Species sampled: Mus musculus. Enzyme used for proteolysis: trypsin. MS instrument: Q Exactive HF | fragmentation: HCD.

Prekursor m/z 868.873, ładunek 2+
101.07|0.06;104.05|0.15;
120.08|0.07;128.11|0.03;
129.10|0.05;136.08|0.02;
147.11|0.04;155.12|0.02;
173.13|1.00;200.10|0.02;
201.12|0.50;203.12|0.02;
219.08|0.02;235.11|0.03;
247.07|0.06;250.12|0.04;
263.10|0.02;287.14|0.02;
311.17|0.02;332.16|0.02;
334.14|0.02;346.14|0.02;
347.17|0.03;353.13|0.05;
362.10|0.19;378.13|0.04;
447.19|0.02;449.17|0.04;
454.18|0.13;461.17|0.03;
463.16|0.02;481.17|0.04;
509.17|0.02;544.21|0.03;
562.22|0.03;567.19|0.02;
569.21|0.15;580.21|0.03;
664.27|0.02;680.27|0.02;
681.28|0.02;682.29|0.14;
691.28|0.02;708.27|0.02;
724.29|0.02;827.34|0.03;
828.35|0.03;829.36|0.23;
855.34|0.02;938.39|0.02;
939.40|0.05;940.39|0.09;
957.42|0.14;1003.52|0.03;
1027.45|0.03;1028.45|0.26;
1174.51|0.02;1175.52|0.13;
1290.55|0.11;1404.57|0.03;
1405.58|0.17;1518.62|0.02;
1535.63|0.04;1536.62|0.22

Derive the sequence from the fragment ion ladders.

The precursor ion (m/z 868.873, charge 2+) has a neutral mass of 1735.731 Da.

y fragments, read from the C-terminus, starting with one water and one proton (19.018):
y1 147.11: +128.09 = K
y2 250.12: +103.01 = C
y3 353.13: +103.01 = C
y4 454.18: +101.05 = T
y5 569.21: +115.03 = D
y6 682.29: +113.08 = L/I
y7 829.36: +147.07 = F
y8 957.42: +128.06 = Q
y9 1028.45: +71.03 = A
y10 1175.52: +147.07 = F
y11 1290.55: +115.03 = D
y12 1405.58: +115.03 = D
y13 1536.62: +131.04 = M
Going from the last y ion to the whole peptide (MH+): 200.12 = a mass that would fit L/I + S, or T + V

b series, read from the N-terminus, starting from a proton (1.007):
b2 201.12: +200.11 = a mass that would fit L/I + S, or T + V
b3 332.16: +131.04 = M
b4 447.19: +115.03 = D
b5 562.22: +115.03 = D

The steps fix (200.11 Da)MDDFAQFLDTCCK, where a mass stands for residues that they leave open. Read L as L or I.

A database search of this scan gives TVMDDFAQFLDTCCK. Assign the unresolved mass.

Gap 200.11 -> TV (200.116)
Peptide mass: 1735.726 Da (calculated).

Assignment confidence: 99%
Marked peaks: 101.07 is Imm-Q, 104.05 is Imm-M, 120.08 is Imm-F, 129.10 is y1-18, 147.11 is y1, 173.13 is a2, 200.10 is internal-AQ, 201.12 is b2, 219.08 is internal-MD-28, 235.11 is internal-DF-28, 247.07 is internal-MD, 250.12 is y2, 263.10 is internal-DF, 332.16 is b3, 334.14 is internal-DFA, 346.14 is internal-VMD, 347.17 is internal-FAQ, 353.13 is y3, 362.10 is internal-MDD, 378.13 is internal-DDF, 447.19 is b4, 449.17 is internal-DDFA, 454.18 is y4, 461.17 is internal-VMDD, 509.17 is internal-MDDF, 544.21 is b5-18, 562.22 is b5, 569.21 is y5, 682.29 is y6, 691.28 is b6-18, 829.36 is y7, 939.40 is y8-18, 940.39 is y8-17, 957.42 is y8, 1028.45 is y9, 1175.52 is y10, 1290.55 is y11, 1405.58 is y12, 1518.62 is y13-18, 1536.62 is y13